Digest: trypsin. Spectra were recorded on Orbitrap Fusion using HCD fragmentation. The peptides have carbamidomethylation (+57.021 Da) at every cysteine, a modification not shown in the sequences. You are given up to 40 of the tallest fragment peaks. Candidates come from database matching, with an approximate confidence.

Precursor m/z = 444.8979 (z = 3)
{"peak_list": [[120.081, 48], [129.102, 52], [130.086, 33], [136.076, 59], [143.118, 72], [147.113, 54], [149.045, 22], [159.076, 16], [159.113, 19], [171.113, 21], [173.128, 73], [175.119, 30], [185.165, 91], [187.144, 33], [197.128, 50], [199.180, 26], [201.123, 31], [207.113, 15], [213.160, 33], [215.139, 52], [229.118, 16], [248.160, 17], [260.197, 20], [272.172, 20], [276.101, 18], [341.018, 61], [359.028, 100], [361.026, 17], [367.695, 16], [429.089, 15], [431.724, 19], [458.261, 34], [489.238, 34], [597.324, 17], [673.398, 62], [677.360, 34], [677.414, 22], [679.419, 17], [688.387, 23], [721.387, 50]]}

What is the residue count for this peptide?
12 residues.

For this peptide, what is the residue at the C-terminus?
Lysine, symbol K.

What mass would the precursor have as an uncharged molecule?
1331.672 Da, from (m/z − 1.00728) × 3.

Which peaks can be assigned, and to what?
147.11  y1
248.16  y2
597.32  y5
367.70  y6^2
431.72  y8^2
489.24  y9^2
129.10  y1-H2O
130.09  y1-NH3
215.14  a2
120.08  F immonium

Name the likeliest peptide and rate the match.
ELIDAGHTFTTK
How sure: confident
Other contenders: none